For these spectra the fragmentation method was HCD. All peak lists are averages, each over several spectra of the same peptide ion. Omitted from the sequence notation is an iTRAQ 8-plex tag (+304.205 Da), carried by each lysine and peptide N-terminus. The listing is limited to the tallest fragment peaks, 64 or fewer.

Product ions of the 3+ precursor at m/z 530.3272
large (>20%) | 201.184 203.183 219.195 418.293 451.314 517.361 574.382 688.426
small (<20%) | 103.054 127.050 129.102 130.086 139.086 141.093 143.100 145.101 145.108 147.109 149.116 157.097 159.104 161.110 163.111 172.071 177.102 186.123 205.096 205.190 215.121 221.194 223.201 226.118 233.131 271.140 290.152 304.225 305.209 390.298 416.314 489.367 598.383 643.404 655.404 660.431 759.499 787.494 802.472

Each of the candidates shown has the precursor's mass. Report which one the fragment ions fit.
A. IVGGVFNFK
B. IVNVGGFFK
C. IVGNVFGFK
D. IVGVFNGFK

C

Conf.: 0.99
Marked peaks:
m/z 129.102: internal VG-28
m/z 157.097: internal VG
m/z 172.071: internal GN
m/z 177.102: internal FG-28
m/z 205.096: internal FG
m/z 271.140: internal VGN
m/z 305.209: cleaved tag
m/z 390.298: a1
m/z 418.293: b1
m/z 451.314: y1
m/z 489.367: a2
m/z 517.361: b2
m/z 574.382: b3
m/z 598.383: y2
m/z 655.404: y3
m/z 660.431: a4
m/z 688.426: b4
m/z 759.499: a5
m/z 787.494: b5
m/z 802.472: y4